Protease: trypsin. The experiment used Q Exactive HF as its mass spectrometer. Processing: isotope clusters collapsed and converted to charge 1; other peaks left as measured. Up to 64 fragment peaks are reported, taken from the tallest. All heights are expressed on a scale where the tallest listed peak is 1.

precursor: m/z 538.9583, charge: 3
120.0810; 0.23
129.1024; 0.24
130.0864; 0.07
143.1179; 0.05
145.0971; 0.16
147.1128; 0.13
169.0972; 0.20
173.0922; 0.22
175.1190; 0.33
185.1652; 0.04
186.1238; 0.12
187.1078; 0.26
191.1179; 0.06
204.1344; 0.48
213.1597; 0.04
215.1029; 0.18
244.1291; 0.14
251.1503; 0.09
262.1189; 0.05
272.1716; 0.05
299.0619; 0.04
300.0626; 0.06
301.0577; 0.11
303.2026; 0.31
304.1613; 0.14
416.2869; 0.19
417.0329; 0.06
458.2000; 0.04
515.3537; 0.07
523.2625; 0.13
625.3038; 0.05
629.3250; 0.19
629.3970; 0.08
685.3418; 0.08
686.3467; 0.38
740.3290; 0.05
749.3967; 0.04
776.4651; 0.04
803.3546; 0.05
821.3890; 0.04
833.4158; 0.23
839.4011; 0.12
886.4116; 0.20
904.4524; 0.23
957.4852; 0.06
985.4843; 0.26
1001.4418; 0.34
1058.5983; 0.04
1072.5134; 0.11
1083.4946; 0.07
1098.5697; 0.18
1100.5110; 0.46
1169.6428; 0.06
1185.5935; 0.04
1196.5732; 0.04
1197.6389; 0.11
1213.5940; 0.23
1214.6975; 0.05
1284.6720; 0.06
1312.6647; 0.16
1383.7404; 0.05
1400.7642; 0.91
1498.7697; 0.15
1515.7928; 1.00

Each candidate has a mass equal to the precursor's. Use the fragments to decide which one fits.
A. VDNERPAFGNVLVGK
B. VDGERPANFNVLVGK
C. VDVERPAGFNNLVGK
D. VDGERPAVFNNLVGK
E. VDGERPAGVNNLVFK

Answer B: VDGERPANFNVLVGK. Matched b and y ions per candidate: 11 for A, 15 for B, 8 for C, 10 for D and 6 for E.

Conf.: very high, 99%
Fragment assignments: 147.1128 y(1); 204.1344 y(2); 303.2026 y(3); 416.2869 y(4); 515.3537 y(5); 629.3970 y(6); 776.4651 y(7); 1058.5983 y(10); 1214.6975 y(11); 1400.7642 y(13); 1515.7928 y(14); 215.1029 b(2); 839.4011 b(8); 1100.5110 b(10); 1312.6647 b(12); 129.1024 y(1)-H2O; 130.0864 y(1)-NH3; 186.1238 y(2)-H2O; 1383.7404 y(13)-NH3; 1498.7697 y(14)-NH3; 749.3967 y(14)-H2O 2+; 821.3890 b(8)-H2O; 1083.4946 b(10)-NH3; 187.1078 a(2); 244.1291 a(3); 1072.5134 a(10); 1284.6720 a(12); 169.0972 internal PA; 185.1652 internal VL-CO; 213.1597 internal VL; 262.1189 internal NF; 458.2000 internal DGER; 120.0810 immonium F